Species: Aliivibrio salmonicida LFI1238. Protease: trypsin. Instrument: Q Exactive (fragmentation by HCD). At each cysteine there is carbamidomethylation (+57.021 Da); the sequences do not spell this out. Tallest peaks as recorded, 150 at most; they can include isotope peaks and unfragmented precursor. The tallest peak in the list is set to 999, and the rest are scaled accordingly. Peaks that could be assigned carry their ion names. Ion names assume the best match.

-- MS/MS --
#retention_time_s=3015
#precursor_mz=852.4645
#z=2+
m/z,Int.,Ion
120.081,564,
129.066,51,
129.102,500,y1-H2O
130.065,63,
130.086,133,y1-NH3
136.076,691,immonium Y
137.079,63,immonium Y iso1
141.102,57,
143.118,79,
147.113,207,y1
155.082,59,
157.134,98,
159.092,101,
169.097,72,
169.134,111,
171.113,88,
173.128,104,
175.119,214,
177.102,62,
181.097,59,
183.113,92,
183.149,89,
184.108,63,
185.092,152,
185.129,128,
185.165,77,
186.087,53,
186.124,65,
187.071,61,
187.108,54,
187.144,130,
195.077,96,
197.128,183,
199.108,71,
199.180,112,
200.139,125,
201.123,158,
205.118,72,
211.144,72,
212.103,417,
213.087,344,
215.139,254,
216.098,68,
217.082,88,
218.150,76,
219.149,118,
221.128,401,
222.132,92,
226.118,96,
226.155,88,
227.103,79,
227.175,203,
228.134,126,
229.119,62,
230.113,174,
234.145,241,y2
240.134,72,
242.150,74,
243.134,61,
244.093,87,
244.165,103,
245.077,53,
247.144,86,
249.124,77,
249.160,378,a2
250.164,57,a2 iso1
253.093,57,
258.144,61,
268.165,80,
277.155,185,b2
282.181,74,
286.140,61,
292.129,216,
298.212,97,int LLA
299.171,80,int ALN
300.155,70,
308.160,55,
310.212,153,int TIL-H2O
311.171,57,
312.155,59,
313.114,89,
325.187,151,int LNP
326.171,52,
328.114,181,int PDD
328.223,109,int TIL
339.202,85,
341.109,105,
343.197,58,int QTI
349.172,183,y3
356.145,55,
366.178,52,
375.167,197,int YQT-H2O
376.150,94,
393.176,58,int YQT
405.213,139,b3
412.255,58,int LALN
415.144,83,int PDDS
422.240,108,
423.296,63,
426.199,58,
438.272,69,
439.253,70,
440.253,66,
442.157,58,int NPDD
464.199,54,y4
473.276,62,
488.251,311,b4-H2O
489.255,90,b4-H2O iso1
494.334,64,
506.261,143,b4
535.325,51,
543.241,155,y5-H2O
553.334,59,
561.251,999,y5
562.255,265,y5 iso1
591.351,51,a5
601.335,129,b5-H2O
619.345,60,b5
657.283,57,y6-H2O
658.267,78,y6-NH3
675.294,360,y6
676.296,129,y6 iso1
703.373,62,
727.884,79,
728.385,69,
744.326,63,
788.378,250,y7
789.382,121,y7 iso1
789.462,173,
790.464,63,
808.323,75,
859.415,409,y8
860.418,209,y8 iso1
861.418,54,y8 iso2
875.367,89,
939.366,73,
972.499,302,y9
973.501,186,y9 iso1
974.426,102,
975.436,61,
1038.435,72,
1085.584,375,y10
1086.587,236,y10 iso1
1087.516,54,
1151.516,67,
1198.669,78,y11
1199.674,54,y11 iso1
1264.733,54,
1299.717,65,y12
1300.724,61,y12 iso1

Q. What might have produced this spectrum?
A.
1. LYQTILLALNPDDSK, probability 99%